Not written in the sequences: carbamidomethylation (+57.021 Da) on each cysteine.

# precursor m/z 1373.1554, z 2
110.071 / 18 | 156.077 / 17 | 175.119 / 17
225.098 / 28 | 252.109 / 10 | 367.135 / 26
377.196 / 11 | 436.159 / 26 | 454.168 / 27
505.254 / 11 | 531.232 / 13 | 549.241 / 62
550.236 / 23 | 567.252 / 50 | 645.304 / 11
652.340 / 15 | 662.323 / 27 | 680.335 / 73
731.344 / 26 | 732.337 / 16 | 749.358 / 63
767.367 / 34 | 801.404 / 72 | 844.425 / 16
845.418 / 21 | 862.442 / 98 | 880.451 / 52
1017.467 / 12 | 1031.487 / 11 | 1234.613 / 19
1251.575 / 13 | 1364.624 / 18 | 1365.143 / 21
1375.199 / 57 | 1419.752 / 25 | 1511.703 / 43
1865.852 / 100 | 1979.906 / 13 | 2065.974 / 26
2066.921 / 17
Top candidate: N[+0.9840]HNSLLSLPQEPYSFSEPAQQAMR
Posterior probability: 65%
Other candidates: NHN[+0.9840]SLLSLPQEPYSFSEPAQQAMR, 35%
Protein: Lysosomal alpha-glucosidase (GAA, P10253); Species: Homo sapiens; Observed mass: 2744.296 Da
Ions assigned under the best match:
* 110.071 = immonium H
* 175.119 = y1
* 225.098 = a2
* 252.109 = HN internal
* 367.135 = b3
* 377.196 = y3
* 436.159 = b4-H2O
* 454.168 = b4
* 505.254 = y4
* 549.241 = b5-H2O
* 567.252 = b5
* 652.340 = a6
* 662.323 = b6-H2O
* 680.335 = b6
* 749.358 = b7-H2O
* 767.367 = b7
* 801.404 = y7
* 862.442 = b8-H2O
* 880.451 = b8
* 1017.467 = y9
* 1234.613 = b11
* 1251.575 = y11
* 1364.624 = precursor-NH3++
* 1511.703 = y13
* 1865.852 = y16
* 2065.974 = y18

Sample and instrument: Origin (species): Homo sapiens. Proteins were subjected to digestion with trypsin. Note that fragmentation was by HCD.